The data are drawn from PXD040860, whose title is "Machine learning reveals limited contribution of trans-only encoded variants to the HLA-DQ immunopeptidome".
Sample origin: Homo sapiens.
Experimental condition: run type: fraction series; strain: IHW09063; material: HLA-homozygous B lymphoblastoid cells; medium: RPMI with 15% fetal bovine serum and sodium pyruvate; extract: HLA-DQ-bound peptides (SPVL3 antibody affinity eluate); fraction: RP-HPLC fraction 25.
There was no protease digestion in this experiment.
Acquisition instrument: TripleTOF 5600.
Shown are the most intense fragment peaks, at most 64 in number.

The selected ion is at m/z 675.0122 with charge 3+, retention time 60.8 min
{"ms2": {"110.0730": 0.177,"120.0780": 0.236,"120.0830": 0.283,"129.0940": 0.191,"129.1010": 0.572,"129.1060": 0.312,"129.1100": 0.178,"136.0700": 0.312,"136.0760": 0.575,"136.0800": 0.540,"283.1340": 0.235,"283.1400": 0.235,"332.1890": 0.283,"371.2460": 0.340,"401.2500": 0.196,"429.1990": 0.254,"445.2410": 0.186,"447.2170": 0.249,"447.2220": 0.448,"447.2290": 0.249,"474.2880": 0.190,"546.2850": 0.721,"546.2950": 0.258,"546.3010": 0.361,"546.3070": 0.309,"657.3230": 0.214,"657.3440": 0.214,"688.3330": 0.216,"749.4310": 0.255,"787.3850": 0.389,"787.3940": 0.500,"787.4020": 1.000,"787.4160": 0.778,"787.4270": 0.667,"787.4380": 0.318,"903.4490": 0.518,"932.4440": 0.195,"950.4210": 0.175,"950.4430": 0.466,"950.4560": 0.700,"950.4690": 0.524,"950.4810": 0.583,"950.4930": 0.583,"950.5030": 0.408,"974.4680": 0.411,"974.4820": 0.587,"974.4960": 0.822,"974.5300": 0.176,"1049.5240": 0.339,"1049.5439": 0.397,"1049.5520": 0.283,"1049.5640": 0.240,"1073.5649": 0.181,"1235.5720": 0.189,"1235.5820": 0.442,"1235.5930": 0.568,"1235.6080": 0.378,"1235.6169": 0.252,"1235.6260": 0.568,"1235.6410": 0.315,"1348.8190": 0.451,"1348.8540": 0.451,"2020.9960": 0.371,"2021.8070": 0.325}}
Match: VPTVFENYVADIEVDGKQ
How sure: high
Mods: none | Formula: C91H139N21O31 | Calculated monoisotopic mass: 2021.9946 Da | Intensity explained: 30% | Precursor neutral mass: 2022.015 Da | Order not fixed by the main ion series: V1-N7, I12-E13, G16-Q18
Peak assignments: {"120.0830": "imm(F)", "136.0760": "imm(Y)", "332.1890": "y3", "429.1990": "y4-H2O", "445.2410": "int PTVF", "447.2220": "y4", "546.2850": "y5", "657.3230": "y6-H2O", "688.3330": "int PTVFEN", "787.4020": "b7", "903.4490": "y8", "932.4440": "b8-H2O", "950.4560": "b8", "974.4820": "y9", "1049.5240": "b9", "1073.5649": "y10", "1235.5930": "b11"}